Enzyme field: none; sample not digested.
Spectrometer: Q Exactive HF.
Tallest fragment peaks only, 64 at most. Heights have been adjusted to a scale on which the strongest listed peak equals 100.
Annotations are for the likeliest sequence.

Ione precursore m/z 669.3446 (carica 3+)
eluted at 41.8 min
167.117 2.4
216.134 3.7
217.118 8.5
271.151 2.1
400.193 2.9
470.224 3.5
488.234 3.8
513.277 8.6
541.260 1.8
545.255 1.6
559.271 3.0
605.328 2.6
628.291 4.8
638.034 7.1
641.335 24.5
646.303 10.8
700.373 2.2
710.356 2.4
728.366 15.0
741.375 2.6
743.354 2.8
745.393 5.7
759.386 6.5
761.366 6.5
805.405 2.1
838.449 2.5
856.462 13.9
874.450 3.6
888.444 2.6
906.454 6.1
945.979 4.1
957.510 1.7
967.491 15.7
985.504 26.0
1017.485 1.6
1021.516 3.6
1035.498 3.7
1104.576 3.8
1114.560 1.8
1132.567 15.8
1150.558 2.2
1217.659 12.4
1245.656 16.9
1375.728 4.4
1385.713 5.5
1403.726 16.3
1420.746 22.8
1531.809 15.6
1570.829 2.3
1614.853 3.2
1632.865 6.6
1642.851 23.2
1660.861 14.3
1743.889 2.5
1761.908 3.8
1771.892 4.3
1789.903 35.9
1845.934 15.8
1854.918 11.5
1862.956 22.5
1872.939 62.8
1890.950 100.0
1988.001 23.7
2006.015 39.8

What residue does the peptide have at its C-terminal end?
P, proline.

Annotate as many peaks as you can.
217.118,y2+
761.366,y7+
874.450,y8+
1021.516,y9+
1150.558,y10+
271.151,b2+
400.193,b3+
513.277,b4+
641.335,b5+
728.366,b6+
856.462,b7+
985.504,b8+
1132.567,b9+
1245.656,b10+
1403.726,b12+
1531.809,b13+
1660.861,b14+
1789.903,b15+
1890.950,b16+
945.979,b16++
743.354,y7-H2O+
710.356,b6-H2O+
838.449,b7-H2O+
967.491,b8-H2O+
1114.560,b9-H2O+
1385.713,b12-H2O+
1642.851,b14-H2O+
1771.892,b15-H2O+
1872.939,b16-H2O+
700.373,a6+
957.510,a8+
1104.576,a9+
1217.659,a10+
1375.728,a12+
1632.865,a14+
1761.908,a15+
1862.956,a16+
2006.015,precursor+
216.134,int SK
488.234,int KEET

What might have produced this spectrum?
NRELQSKEFLSAKEETP (confidence 0.99)

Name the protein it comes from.
Equilibrative nucleobase transporter 1 (SLC43A3, Q8NBI5, Homo sapiens), residues 243 to 259.

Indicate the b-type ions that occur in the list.
b2, b3, b4, b5, b6, b7, b8, b9, b10, b12, b13, b14, b15 and b16.

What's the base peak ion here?
That peak, m/z 1890.950, is b16+: the first 16 residues (NRELQSKEFLSAKEET), charge 1+.

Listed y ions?
y2, y7, y8, y9 and y10.